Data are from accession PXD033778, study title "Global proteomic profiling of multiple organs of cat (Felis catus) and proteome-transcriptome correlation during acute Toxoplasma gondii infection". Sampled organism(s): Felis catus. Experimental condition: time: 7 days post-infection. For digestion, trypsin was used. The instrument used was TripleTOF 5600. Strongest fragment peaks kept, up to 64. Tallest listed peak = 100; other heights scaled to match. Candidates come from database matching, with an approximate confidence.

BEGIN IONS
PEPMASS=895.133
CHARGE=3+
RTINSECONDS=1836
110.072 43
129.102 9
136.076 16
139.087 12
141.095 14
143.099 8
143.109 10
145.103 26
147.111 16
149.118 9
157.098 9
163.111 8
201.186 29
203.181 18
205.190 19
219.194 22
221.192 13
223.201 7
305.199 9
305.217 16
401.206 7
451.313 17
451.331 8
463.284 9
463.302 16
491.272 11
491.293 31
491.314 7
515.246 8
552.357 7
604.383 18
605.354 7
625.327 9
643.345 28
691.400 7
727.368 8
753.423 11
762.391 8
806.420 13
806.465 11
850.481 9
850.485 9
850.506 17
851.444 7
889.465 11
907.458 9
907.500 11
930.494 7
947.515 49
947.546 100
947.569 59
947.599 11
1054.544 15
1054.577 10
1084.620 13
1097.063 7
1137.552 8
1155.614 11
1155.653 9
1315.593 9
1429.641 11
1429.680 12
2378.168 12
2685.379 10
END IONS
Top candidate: [+304.2054]-WLSDTFTC[+57.0215]NVAHPPSNTK[+304.2054], confident, 99%
Modifications: an iTRAQ 8-plex tag on the N-terminus, carbamidomethylation on C8 and an iTRAQ 8-plex tag on K18
Elemental formula: C105[13C]14H183N31[15N]2O35S
Calculated monoisotopic mass: 2682.3685 Da
Bond coverage: 14 of 17
Interpreted peaks: 110.072 -> imm. H, 451.313 -> y1, 463.302 -> a1, 491.293 -> b1, 552.357 -> y2, 604.383 -> b2, 691.400 -> b3, 806.420 -> b4, 850.485 -> y5, 889.465 -> p-NH3(3+), 907.500 -> b5, 947.546 -> y6, 1054.544 -> b6, 1084.620 -> y7, 1097.063 -> y17(2+), 1155.614 -> b7, 1155.653 -> y8, 1429.680 -> b9